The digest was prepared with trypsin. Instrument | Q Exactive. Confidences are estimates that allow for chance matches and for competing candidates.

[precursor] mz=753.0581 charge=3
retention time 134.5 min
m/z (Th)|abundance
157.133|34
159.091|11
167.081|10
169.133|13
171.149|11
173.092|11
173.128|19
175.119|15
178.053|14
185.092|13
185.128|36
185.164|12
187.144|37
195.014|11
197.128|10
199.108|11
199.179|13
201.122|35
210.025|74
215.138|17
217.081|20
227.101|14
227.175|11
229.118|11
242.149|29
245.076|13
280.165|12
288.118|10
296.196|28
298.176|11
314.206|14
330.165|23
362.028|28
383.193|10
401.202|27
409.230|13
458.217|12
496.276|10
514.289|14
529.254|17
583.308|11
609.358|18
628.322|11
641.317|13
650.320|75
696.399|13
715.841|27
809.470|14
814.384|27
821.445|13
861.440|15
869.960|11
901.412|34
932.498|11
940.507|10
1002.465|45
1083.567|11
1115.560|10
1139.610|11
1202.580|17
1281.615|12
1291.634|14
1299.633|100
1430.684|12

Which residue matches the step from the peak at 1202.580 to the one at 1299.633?
Measured gap 97.053 versus residue mass 97.053: a match to proline (P).

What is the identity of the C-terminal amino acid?
Residue: lysine (K).

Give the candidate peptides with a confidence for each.
1. LATDLLSLMPSLTSGEVAHCAK, 0.99

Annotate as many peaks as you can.
y4 at 458.217, y5 at 529.254, y6 at 628.322, y8 at 814.384, y9 at 901.412, y10 at 1002.465, y12 at 1202.580, y13 at 1299.633, y13(2+) at 650.320, y14 at 1430.684, y14(2+) at 715.841, b2 at 185.128, b4 at 401.202, b5 at 514.289, y2-17 at 201.122, y13-18 at 1281.615, y13-18(2+) at 641.317, b4-18 at 383.193, b5-18 at 496.276, b6-18 at 609.358, b8-18 at 809.470, b9-18 at 940.507, a2 at 157.133, internal PS-18 at 167.081, internal AT at 173.092, internal PS at 185.092, internal LT-28 at 187.144, internal LT-18 at 197.128, internal LL-28 at 199.179, internal LT at 215.138, internal TD at 217.081, internal LL at 227.175, internal DL at 229.118, internal PSL-18 at 280.165, internal ATD at 288.118, internal LLS-18 at 296.196, internal PSL at 298.176, internal LLS at 314.206, internal TDL at 330.165